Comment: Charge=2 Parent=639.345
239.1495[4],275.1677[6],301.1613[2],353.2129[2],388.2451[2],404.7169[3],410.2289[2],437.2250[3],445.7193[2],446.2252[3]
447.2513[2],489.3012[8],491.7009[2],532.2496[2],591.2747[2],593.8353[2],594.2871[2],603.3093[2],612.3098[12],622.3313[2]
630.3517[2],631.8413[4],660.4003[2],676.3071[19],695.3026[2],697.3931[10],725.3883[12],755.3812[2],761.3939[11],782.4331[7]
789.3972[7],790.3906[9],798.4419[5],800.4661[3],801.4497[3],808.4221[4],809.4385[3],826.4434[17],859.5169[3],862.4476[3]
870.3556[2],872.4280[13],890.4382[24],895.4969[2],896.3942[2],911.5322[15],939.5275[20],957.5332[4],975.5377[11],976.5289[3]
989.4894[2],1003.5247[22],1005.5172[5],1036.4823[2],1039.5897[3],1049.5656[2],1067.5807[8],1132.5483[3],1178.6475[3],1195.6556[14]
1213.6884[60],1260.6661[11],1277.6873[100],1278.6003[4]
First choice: RM(ox)DLSGITLQK [99%]
Formula: C53H96N16O18S
Monoisotopic mass: 1276.6809 Da
Bonds covered: 6 of 10
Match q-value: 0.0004
Protein match: Serine (or cysteine) peptidase inhibitor, clade A (alpha-1 antiproteinase, antitrypsin), member 16 (Serpina16, D3Z660)
Position in protein: 331-341
Order not fixed by the main ion series: R1-D3, S5-G6, Q10-K11
Fragment assignments:
ion	m/z
parent	1277.6873
b8	890.4382
b9	1003.5247
b9-CH4SO	939.5275
b6	676.3071
b8-CH4SO	826.4434
b8-H2O	872.4280
b6-CH4SO	612.3098
b7-CH4SO	725.3883
a7	761.3939
b10-CH4SO	1067.5807
y4	489.3012
b7	789.3972
y2	275.1677
y9-NH3	957.5332
y8	859.5169
a8	862.4476
b8²⁺ 13C	446.2252
b4	532.2496
b8²⁺	445.7193
parent-H2O²⁺	630.3517

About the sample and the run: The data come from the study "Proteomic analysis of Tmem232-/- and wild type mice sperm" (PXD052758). Organism(s): Mus musculus. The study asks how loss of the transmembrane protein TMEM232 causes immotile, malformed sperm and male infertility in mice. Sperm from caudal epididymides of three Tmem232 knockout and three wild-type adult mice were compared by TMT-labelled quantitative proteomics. Protease used: trypsin. Instrument | timsTOF Pro. Where isotope peaks gave a fragment's charge, it was converted to its singly charged m/z.